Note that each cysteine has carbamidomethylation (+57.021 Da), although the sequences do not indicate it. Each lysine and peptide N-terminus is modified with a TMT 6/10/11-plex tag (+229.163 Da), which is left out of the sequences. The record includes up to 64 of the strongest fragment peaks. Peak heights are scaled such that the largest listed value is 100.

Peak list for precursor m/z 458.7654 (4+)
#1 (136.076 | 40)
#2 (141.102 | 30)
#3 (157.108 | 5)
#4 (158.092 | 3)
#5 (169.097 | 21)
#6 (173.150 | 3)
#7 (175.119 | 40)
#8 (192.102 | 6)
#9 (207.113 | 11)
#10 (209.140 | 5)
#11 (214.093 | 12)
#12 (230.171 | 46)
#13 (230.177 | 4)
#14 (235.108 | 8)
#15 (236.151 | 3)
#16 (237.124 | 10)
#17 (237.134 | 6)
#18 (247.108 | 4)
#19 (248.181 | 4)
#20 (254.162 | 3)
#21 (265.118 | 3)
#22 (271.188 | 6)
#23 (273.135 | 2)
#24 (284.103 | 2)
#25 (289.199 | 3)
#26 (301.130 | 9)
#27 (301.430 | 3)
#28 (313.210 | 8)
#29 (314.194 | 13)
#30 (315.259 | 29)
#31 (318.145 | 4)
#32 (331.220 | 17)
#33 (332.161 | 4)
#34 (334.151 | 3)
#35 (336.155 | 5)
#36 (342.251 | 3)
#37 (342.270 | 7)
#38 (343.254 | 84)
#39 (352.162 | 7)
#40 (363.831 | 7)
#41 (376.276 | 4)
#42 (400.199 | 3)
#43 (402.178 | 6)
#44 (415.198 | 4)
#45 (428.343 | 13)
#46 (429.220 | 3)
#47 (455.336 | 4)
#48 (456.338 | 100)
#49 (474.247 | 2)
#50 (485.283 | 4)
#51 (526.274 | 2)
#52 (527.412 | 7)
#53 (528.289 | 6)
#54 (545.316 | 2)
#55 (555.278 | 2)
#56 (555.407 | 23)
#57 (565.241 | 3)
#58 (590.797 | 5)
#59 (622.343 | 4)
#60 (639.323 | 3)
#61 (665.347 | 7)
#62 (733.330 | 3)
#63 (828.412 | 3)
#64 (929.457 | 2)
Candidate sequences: {"LLVPAYTYHVDRR": "99%"}
PTMs: only the fixed ones
Elemental formula: C82[13C]4H135N22[15N]O21
Intensity explained: 87%
Bond coverage: 8 of 12
From protein: Sialidase-4 (Neu4, Q8BZL1)
Location: 172-184
Taxon: Mus musculus
Precursor neutral mass: 1831.032 Da
Order not fixed by the main ion series: Y6-H9, V10-D11
Assigned peaks:
- y1 +R, 175.12
- y2 +R, 331.22
- y4 +VD, 545.32
- y8 2+, 555.28
- y9 2+ +A, 590.80
- y10 2+ +P, 639.32
- b1 +L, 343.25
- b2 +L, 456.34
- b3 +V, 555.41
- y1-H2O, 157.11
- y1-NH3, 158.09
- y2-H2O, 313.21
- y2-NH3, 314.19
- y3-NH3, 429.22
- y4-NH3, 528.29
- y5-NH3, 665.35
- y6-NH3, 828.41
- y7-NH3, 929.46
- a1, 315.26
- a2, 428.34
- a3, 527.41
- int. PA-CO, 141.10
- int. PA, 169.10
- int. AY-CO, 207.11
- int. HV-CO, 209.14
- int. AY, 235.11
- int. YT-CO, 237.12
- int. HV, 237.13
- int. YT-H2O, 247.11
- int. YT, 265.12
- int. YH-CO, 273.14
- int. YH, 301.13
- int. AYT-H2O, 318.15
- int. PAY, 332.16
- int. AYT, 336.16
- int. HVD, 352.16
- int. YHV, 400.20
- int. TYH, 402.18
- int. YTYH, 565.24
- int. PAYTYH, 733.33
- immonium Y, 136.08
- tag ion, 230.17

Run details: The sample is from Mus musculus. Conditions of this sample: run type: fraction series; material: hippocampus; time: 12 months of age; extract: RIPA-insoluble fraction (8 M urea, 2% SDS); tmt mix: wild type and N40K transgenic; fraction: 35. Peptides were produced with trypsin as the protease. Spectra were acquired by HCD fragmentation; the instrument was Q Exactive HF.